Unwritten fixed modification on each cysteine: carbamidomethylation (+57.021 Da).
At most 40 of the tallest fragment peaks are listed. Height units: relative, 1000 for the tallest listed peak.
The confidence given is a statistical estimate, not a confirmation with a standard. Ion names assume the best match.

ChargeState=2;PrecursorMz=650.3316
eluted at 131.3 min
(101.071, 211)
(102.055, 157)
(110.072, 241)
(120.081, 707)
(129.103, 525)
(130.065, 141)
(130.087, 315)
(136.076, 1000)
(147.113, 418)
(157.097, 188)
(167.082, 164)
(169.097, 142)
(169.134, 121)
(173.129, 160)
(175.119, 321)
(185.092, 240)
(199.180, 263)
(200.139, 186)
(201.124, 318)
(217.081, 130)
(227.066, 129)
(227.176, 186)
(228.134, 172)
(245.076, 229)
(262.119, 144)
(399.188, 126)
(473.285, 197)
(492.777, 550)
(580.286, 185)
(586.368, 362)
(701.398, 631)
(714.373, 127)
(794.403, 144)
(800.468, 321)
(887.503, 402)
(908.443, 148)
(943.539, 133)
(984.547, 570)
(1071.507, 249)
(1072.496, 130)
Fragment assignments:
| m/z | ion |
|---|---|
| 175.119 | y1 |
| 473.285 | y4 |
| 586.368 | y5 |
| 701.398 | y6 |
| 800.468 | y7 |
| 887.503 | y8 |
| 984.547 | y9 |
| 492.777 | y9^2 |
| 245.076 | b2 |
| 227.066 | b2-H2O |
| 102.055 | a1 |
| 217.081 | a2 |
| 399.188 | internal-PSVD |
Candidate: EDAPSVDIANIR (0.99)
Modified residues: none | Elemental formula: C54H90N16O21 | Calculated mass: 1298.6466 Da | Error: +1.5 ppm | Source protein: Transketolase (TKT, P29401) | Location: 291-302

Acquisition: organism=Homo sapiens. Experimental condition: material: cell line; strain: SKOV3IP1. Ion dissociation was performed by HCD.